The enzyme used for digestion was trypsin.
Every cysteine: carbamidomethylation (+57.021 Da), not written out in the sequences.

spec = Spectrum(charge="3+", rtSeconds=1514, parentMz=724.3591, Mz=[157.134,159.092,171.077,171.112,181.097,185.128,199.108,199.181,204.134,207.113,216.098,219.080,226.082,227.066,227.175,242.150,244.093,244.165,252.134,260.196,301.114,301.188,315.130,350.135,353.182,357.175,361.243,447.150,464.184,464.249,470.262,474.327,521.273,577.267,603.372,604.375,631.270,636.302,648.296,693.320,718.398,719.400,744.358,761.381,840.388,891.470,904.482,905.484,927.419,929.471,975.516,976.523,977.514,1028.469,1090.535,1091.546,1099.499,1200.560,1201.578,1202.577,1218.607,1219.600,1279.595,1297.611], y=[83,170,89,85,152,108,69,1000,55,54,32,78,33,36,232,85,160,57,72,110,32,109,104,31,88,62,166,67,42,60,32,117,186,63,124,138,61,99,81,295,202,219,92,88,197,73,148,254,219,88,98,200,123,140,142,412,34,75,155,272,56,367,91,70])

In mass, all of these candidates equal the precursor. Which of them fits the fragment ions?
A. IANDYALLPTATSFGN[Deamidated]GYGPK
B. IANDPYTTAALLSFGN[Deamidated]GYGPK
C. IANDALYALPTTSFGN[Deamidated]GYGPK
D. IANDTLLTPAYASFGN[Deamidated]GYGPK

Answer: A

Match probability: 0.99
What each peak is: 693.320 (y7), 927.419 (y9), 840.388 (y8), 521.273 (y5), 1028.469 (y10), 301.188 (y3), 185.128 (b2), 636.302 (y6), 744.358 (b7-NH3), 1279.595 (y13-H2O), 761.381 (b7), 157.134 (a2), 648.296 (b6), 1200.560 (y12), 1297.611 (y13), 577.267 (b5), 631.270 (b6-NH3), 464.249 (y4), 244.165 (y2), 1099.499 (y11), 301.114 (int(AND)), 350.135 (int(DYA))